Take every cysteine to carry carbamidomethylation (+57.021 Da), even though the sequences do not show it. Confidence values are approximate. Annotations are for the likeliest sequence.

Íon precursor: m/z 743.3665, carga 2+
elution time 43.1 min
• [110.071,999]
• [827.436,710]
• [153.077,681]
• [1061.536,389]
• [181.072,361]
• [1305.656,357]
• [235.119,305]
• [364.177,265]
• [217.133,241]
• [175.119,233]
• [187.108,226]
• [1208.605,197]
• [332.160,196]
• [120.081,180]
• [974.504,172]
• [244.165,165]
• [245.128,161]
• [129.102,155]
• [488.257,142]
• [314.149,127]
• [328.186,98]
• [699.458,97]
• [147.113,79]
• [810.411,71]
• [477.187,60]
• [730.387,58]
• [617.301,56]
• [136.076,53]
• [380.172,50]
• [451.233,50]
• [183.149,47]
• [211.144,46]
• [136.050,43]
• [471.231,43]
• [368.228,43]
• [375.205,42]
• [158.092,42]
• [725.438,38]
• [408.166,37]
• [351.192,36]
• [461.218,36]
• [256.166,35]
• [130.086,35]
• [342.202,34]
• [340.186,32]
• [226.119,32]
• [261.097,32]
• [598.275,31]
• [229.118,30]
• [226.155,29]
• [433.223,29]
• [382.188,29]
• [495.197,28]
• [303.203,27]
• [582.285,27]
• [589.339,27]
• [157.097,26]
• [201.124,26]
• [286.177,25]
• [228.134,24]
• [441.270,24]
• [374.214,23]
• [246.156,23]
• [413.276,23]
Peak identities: 110.071 = Imm-H; 827.436 = y7; 153.077 = a1; 1061.536 = y9; 181.072 = b1; 1305.656 = y11; 217.133 = internal PF-CO; 175.119 = y1; 1208.605 = y10; 332.160 = internal PFS; 120.081 = Imm-F; 974.504 = y8; 245.128 = internal PF; 488.257 = y4; 314.149 = internal PFS-H2O; 810.411 = y7-NH3; 730.387 = y6; 617.301 = y5; 183.149 = internal PL-CO; 211.144 = internal PL; 471.231 = y4-NH3; 158.092 = y1-NH3; 340.186 = internal PLE; 582.285 = internal PLENQ; 374.214 = y3; 246.156 = y2
Top candidate: (+43.01)-HPFSFPLENQAR (prob. 99%)
Chemical formula: C67H96N20O19
Organism: Homo sapiens
Observed mass: 1484.718 Da

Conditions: The sample is from Homo sapiens. The peptides come from proteins digested with trypsin. Fragmented by HCD.